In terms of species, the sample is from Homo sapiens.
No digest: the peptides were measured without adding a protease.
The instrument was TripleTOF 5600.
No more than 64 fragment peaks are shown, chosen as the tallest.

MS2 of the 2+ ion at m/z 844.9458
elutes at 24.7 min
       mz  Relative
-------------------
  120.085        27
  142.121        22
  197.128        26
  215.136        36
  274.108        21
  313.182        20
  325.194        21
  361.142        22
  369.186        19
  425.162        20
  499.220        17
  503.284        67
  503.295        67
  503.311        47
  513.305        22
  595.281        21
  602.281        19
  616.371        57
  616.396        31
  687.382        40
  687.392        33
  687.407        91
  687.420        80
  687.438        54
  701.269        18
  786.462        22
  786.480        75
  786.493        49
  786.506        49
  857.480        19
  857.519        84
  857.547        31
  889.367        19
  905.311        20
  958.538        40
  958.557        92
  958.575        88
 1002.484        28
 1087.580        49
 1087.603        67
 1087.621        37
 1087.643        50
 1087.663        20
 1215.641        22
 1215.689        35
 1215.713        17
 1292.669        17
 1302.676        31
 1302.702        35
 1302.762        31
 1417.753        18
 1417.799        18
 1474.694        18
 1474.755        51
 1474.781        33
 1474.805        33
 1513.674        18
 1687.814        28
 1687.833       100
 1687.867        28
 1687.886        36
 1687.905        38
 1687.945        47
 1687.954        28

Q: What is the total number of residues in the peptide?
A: 17 residues.

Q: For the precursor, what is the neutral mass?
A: Neutral mass: 1687.877 Da; formula: (m/z − 1.00728) × 2.

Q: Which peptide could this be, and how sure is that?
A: ITGDSQETAVAIASRLG - 99%

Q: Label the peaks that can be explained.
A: 503.295 [y5], 616.371 [y6], 687.420 [y7], 786.480 [y8], 857.519 [y9], 958.575 [y10], 1087.603 [y11], 1215.689 [y12], 1302.702 [y13], 1417.753 [y14], 1474.755 [y15], 215.136 [b2], 602.281 [b6], 1002.484 [b10], 197.128 [b2-H2O]

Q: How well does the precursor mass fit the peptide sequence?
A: The error is +1.8 ppm, given a calculated m/z of 844.9443.

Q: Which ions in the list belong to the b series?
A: b2, b6 and b10.

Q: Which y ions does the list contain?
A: y5, y6, y7, y8, y9, y10, y11, y12, y13, y14 and y15.

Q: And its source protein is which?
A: Calcium-transporting ATPase type 2C member 1 (ATP2C1, P98194), residues 569 to 585.